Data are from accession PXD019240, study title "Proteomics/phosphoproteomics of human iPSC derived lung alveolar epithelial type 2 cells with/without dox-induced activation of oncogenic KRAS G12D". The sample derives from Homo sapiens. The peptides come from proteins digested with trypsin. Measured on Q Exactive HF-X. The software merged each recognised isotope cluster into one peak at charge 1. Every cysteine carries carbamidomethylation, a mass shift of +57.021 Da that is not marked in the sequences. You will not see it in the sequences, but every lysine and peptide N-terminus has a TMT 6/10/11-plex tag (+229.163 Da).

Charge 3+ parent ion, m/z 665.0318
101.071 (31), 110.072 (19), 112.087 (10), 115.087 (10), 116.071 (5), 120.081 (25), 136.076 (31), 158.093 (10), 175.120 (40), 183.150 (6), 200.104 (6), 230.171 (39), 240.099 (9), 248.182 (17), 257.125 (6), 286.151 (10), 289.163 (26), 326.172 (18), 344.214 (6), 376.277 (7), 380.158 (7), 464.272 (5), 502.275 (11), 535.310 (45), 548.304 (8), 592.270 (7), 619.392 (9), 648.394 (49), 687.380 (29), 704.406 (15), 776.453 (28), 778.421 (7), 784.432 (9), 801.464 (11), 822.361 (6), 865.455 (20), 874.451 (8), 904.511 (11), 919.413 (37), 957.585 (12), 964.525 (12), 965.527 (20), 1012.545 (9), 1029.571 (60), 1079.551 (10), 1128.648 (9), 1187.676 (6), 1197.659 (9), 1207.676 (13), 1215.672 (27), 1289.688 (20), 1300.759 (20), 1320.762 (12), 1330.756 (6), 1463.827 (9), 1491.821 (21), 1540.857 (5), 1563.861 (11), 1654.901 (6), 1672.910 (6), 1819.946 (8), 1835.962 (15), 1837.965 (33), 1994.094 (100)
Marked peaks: 175.12 [y1], 502.28 [y4], 778.42 [y6], 865.46 [y7], 964.53 [y8], 1079.55 [y9], 1289.69 [y11], 344.21 [b1], 548.30 [b3], 704.41 [b4], 801.46 [b5], 1029.57 [b7], 1128.65 [b8], 1215.67 [b9], 1491.82 [b11], 158.09 [y1-17], 286.15 [y2-17], 687.38 [b4-17], 784.43 [b5-17], 1012.55 [b7-17], 1197.66 [b9-18], 1672.91 [b13-18], 1187.68 [a9], 1463.83 [a11], 326.17 [int PLD], 101.07 [imm Q], 112.09 [imm R-17], 120.08 [imm F], 136.08 [imm Y], 230.17 [whole tag]
Sequence: NGFRPLDVSLYAQQR (very high)
Chemical formula: C86[13C]4H142N25[15N]O25
Theoretical neutral mass: 1992.0744 Da
Share of listed intensity explained: 48%
Bond coverage: 10 of 14
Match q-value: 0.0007
Observed mass: 1992.074 Da